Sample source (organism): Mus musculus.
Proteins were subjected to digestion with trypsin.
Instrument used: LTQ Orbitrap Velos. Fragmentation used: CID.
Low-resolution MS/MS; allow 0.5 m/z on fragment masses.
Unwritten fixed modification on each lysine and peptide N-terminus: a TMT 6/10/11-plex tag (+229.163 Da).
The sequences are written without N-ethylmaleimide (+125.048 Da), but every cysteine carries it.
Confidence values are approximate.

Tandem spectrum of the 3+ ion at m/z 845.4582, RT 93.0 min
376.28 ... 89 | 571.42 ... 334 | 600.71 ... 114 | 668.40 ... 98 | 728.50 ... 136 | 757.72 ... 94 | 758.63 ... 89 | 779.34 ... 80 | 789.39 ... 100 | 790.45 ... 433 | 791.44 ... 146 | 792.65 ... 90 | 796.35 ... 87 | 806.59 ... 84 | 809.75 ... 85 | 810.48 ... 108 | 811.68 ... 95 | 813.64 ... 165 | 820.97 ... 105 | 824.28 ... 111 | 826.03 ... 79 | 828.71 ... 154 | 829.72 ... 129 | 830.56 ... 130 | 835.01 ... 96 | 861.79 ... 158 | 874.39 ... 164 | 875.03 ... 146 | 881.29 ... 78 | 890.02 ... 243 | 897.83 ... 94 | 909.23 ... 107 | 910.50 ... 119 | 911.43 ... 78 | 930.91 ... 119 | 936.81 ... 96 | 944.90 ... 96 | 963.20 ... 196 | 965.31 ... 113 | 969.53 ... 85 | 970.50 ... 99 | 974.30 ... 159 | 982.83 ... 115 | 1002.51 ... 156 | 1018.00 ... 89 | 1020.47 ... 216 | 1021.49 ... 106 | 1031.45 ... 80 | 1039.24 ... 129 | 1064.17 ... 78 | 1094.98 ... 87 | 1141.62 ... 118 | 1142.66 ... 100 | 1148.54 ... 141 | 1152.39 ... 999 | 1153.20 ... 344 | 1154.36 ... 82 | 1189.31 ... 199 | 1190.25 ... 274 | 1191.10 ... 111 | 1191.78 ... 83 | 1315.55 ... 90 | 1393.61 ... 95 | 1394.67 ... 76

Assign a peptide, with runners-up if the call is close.
CLFASGSPFEPVKLQDGR
Assignment confidence: secure
Other candidates: n/a

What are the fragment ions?
1141.62 [y_8]; 909.23 [y_15^2]; 982.83 [y_16^2]; 1039.24 [y_17^2]; 789.39 [b_4]; 1020.47 [b_7]; 1393.61 [b_10]; 974.30 [b_13^2]; 1094.98 [b_15^2]; 1152.39 [b_16^2]; 1002.51 [b_7-H2O]; 571.42 [b_2 or y_8^2]; 1021.49 [b_7 M+1]; 1142.66 [y_8 M+1]; 1394.67 [b_10 M+1]

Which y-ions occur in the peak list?
y8, y15, y16 and y17.